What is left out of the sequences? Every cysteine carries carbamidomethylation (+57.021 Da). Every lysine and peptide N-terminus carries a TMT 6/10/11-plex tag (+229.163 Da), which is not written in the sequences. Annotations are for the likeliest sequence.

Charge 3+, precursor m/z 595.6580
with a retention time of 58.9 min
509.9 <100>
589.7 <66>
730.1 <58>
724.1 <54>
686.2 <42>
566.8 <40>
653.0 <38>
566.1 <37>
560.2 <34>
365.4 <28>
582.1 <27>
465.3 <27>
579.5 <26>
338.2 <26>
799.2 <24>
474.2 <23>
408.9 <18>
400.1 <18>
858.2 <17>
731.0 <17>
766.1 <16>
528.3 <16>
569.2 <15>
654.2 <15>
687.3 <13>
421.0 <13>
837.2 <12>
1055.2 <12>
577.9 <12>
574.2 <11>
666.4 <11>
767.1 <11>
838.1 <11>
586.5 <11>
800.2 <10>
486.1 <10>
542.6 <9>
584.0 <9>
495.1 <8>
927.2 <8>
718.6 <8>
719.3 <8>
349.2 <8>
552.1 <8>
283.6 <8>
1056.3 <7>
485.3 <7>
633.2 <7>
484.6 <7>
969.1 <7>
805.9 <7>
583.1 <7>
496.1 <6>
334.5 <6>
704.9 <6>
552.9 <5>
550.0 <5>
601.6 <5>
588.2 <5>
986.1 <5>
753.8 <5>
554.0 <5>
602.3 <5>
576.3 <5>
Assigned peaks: y3 349.2; y8-H2O++ 484.6; y4 486.1; b8++ or b3 528.3; y9++ 550.0; parent-H2O+++ 589.7; y5 633.2; b5 686.2; b5 isotope 687.3; b11++ 718.6; y6 730.1; y6 isotope 731.0; b6 799.2; b6 isotope 800.2; b13++ 805.9; y7 858.2; b7 927.2; y8 986.1; b8 1055.2; b8 isotope 1056.3
Ranked matches:
  LQGSALQQPFHSSR, 0.99
PTMs: only the fixed ones
Formula: C75[13C]4H126N23[15N]O23
Theoretical neutral mass: 1783.9532 Da
Error: -0.6 ppm
Intensity explained: 31%
Cleavages seen: 8 of 13
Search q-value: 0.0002
Species: Mus musculus
Residues whose order the peaks leave open: L1-A5

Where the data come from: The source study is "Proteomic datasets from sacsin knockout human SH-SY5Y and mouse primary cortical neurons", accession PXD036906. Taxonomy: Mus musculus. Digestion was done with trypsin. Note that fragmentation was by CID. Fragments were measured at unit resolution, so match them within 0.5 m/z.